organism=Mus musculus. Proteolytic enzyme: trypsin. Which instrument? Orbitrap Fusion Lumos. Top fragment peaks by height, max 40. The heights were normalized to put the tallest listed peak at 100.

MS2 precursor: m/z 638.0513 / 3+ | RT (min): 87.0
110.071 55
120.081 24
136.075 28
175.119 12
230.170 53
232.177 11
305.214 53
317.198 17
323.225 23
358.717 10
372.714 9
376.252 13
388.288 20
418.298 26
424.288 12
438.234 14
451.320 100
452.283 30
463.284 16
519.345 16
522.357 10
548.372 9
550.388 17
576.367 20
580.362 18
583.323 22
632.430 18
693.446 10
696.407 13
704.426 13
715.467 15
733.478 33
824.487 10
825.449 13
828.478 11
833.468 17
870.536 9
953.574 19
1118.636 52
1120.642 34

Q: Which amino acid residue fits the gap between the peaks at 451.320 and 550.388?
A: The spacing comes out at 99.068. That corresponds to valine (V), residue mass 99.068.

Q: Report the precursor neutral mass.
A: With 1.00728 as the proton mass, (m/z − 1.00728) × 3 = 1911.132 Da.

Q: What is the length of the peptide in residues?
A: Residues: 11.

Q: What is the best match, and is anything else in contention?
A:
- (tmtpro)-ITLTHTLYDVK(tmtpro) (prob. 99%)

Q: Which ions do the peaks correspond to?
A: 451.320 y1; 550.388 y2; 828.478 y4; 418.298 b1; 519.345 b2; 632.430 b3; 733.478 b4; 870.536 b5; 715.467 b4-H2O; 953.574 b6-H2O; 110.071 immonium H; 136.075 immonium Y; 305.214 cleaved tag

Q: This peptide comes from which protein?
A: Kinesin family member 13B (Kif13b, A0A286YCV9), residues 228 to 238.

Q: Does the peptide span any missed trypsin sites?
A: No.

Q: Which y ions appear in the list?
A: y1, y2 and y4.

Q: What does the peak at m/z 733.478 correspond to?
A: The ion b4 gives the peak at m/z 733.478; it corresponds to the first 4 residues (ITLT), charge 1+.